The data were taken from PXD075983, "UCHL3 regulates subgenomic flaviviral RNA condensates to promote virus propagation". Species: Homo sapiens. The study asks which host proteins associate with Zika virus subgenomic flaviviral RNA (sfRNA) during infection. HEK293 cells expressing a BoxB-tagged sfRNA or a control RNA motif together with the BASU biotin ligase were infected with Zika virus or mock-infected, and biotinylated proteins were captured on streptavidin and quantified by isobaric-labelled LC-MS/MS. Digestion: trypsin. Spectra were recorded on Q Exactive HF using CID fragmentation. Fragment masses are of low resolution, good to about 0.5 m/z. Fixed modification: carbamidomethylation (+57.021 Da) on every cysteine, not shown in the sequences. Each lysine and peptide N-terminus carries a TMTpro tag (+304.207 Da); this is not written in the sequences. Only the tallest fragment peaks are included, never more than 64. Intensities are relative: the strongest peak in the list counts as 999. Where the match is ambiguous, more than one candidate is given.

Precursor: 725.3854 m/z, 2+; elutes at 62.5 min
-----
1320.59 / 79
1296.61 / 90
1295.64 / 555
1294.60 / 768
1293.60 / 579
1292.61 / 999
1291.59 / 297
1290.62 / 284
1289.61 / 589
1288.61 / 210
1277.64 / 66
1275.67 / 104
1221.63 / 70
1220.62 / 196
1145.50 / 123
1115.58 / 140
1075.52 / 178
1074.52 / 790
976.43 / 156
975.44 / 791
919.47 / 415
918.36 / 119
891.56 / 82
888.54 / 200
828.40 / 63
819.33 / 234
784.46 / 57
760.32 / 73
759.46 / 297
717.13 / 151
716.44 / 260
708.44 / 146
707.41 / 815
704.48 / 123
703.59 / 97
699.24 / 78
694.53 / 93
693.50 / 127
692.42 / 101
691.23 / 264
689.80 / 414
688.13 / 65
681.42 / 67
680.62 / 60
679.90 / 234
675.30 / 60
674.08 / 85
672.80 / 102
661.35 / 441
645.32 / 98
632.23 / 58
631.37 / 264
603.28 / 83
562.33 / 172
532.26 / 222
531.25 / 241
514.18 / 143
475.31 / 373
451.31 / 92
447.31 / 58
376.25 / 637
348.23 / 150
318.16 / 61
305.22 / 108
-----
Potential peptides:
1. AVGVQCPVCR (near certain, 99%)
PTMs: only the fixed ones
Theoretical neutral mass: 1448.7553 Da
Precursor mass error: +0.7 ppm
Order not shown by the fragments: P7-V8
Fragment matches:
975.44: y8
1074.52: y9
376.25: b1
919.47: b6
475.31: b2
759.46: b5
631.37: b4
691.23: y5
716.44: prec-H2O++
531.25: y4
819.33: y6
1075.52: y9 13C
976.43: y8 13C
348.23: a1
514.18: y4-NH3 or b3-H2O
1115.58: b8
918.36: y7
1275.67: b9
692.42: y5 13C
760.32: b5 13C
318.16: y2-NH3
447.31: a2
632.23: b4 13C